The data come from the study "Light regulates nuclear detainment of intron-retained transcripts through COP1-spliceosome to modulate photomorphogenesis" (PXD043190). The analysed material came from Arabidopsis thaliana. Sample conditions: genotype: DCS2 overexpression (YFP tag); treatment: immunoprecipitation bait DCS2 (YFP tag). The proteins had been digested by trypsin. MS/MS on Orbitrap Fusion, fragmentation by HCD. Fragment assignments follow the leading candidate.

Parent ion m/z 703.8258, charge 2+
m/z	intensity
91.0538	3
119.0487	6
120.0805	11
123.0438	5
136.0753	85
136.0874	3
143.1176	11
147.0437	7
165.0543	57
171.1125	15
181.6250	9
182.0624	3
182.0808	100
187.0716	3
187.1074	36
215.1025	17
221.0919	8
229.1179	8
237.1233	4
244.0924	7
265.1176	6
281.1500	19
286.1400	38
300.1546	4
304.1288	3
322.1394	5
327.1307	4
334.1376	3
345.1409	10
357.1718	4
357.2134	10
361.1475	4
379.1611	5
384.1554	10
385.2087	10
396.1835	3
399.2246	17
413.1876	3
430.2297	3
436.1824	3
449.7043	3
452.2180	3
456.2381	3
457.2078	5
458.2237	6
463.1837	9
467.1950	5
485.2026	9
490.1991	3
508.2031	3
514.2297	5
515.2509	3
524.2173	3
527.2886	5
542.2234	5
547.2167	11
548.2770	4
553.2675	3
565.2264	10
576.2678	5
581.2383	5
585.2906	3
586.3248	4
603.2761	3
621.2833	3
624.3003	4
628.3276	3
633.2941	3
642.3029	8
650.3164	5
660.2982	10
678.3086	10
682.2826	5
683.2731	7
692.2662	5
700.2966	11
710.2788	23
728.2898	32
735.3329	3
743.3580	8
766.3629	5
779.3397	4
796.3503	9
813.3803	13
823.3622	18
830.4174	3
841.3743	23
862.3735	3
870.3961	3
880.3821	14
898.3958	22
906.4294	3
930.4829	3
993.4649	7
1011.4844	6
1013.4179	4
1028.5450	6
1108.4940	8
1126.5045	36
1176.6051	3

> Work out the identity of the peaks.
y1 (182.0808), y2 (281.1500), b2 (221.0919), b3 (384.1554), b4 (485.2026), b5 (542.2234), b7 (728.2898), b8 (841.3743), b9 (898.3958), b10 (1011.4844), b11 (1126.5045), y5-18 (548.2770), b4-18 (467.1950), b5-18 (524.2173), b6-18 (581.2383), b7-18 (710.2788), b8-18 (823.3622), b9-18 (880.3821), b10-18 (993.4649), b11-18 (1108.4940), a4 (457.2078), a5 (514.2297), a7 (700.2966), a8 (813.3803), a9 (870.3961), int IG-28 (143.1176), int IG (171.1125), int GE (187.0716), int DV-28 (187.1074), int DV (215.1025), int LD (229.1179), int YT-28 (237.1233), int GGE (244.0924), int YT (265.1176), int GLD (286.1400), int GEI (300.1546), int GYT-18 (304.1288), int GYT (322.1394), int TGGE (345.1409), int GYTG (379.1611), int GLDV (385.2087), int IGLD (399.2246), imm(Y) (136.0753)

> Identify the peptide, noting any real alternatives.
YGYTGGEIGLDVY (99%)

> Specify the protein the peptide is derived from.
5-methyltetrahydropteroyltriglutamate--homocysteine methyltransferase 1 (MS1, O50008), residues 82 to 94; it is shared, with other genes numbering 1.

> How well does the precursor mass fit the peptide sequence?
Taking 703.8274 as the calculated m/z, the error equals -2.2 ppm.